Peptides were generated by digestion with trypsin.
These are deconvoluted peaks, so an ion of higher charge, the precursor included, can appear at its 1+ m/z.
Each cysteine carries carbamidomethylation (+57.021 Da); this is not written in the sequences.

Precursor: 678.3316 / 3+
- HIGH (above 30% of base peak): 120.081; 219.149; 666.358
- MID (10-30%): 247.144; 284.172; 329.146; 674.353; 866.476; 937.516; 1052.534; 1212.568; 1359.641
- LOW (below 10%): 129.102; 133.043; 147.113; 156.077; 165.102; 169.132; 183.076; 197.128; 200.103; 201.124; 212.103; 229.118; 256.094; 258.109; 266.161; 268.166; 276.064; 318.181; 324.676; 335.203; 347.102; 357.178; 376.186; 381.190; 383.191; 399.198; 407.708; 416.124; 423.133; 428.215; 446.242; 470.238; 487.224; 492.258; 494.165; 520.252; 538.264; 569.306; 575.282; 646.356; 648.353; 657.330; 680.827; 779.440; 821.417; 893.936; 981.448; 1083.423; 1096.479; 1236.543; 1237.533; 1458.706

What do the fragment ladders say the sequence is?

The precursor's neutral mass is 2031.973 Da, given m/z 678.3316 and charge 3+.

y ions read from the C-terminal end; the starting point is water plus a proton (19.018):
y1 147.113: +128.095 = K
y2 284.172: +137.059 = H
y3 399.198: +115.026 = D
y4 470.238: +71.040 = A
y5 569.306: +99.068 = V
y6 666.358: +97.052 = P
y7 779.440: +113.082 = L/I
y8 866.476: +87.036 = S
y9 937.516: +71.040 = A
y10 1052.534: +115.018 = D
y11 1212.568: +160.034 = C(+57.02)
y12 1359.641: +147.073 = F
y13 1458.706: +99.065 = V
Delta (MH+ - last y): 574.27 = a gap of unknown composition

Starting from a proton (1.007), the b series reads from the N-terminus:
b2 247.144: +246.137 = a gap (could be F + V, in either order)
b3 318.181: +71.037 = A
b4 446.242: +128.061 = Q
b5 575.282: +129.040 = E
b6 674.353: +99.071 = V
b7 821.417: +147.064 = F
b8 981.448: +160.031 = C(+57.02)
b9 1096.479: +115.031 = D

Putting the steps together: <gap 246.137>AQEVFCDASLPVADHK. This is not a full sequence. Any L could be I.

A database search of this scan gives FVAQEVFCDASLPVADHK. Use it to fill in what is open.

246.137: FV, 246.137 by calculation
Whole peptide: calculated 2031.972 Da, measured 2031.973.

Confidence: very high, 99%
Fragment assignments: 147.113 (y1), 284.172 (y2), 399.198 (y3), 200.103 (y3++), 470.238 (y4), 569.306 (y5), 666.358 (y6), 779.440 (y7), 866.476 (y8), 937.516 (y9), 1052.534 (y10), 1212.568 (y11), 1359.641 (y12), 1458.706 (y13), 893.936 (y16++), 247.144 (b2), 318.181 (b3), 446.242 (b4), 575.282 (b5), 674.353 (b6), 821.417 (b7), 981.448 (b8), 1096.479 (b9), 129.102 (y1-H2O), 266.161 (y2-H2O), 381.190 (y3-H2O), 648.353 (y6-H2O), 324.676 (y6-H2O++), 657.330 (b6-NH3), 1236.543 (b11-H2O), 1237.533 (b11-NH3), 219.149 (a2), 646.356 (a6), 169.132 (int(PV-CO)), 197.128 (int(PV)), 201.124 (int(SL)), 229.118 (int(EV)), 258.109 (int(QE)), 268.166 (int(PVA)), 276.064 (int(CD)), 329.146 (int(AQE)), 347.102 (int(CDA)), 357.178 (int(QEV)), 376.186 (int(EVF)), 383.191 (int(PVAD)), 423.133 (int(FCD)), 428.215 (int(VAQE)), 520.252 (int(PVADH)), 120.081 (imm(F)), 133.043 (imm(C(cam)))